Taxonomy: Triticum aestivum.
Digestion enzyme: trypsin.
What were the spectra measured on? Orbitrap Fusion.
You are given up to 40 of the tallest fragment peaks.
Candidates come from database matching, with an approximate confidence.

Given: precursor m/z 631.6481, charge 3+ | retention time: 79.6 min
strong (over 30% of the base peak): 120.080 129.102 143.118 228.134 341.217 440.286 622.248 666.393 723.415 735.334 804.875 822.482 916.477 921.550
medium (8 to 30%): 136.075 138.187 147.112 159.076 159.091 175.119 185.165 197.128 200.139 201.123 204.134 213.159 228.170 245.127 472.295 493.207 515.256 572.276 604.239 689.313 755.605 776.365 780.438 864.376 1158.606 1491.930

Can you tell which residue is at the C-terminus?
K (lysine).

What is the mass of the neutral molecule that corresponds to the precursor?
1891.922 Da = 3 × (m/z − 1.00728).

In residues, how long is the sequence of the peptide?
16 residues in total.

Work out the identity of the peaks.
147.112 is y1; 204.134 is y2; 493.207 is y4; 622.248 is y5; 735.334 is y6; 864.376 is y7; 228.170 is b2; 472.295 is b4; 916.477 is b8; 1158.606 is b10; 129.102 is y1-H2O; 604.239 is y5-H2O; 228.134 is b4-NH3^2; 689.313 is int. PFITDD; 120.080 is imm(F)

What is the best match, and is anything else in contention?
KVPFITDDLEIEC[Carbamidomethyl]EGK
Probability: 99%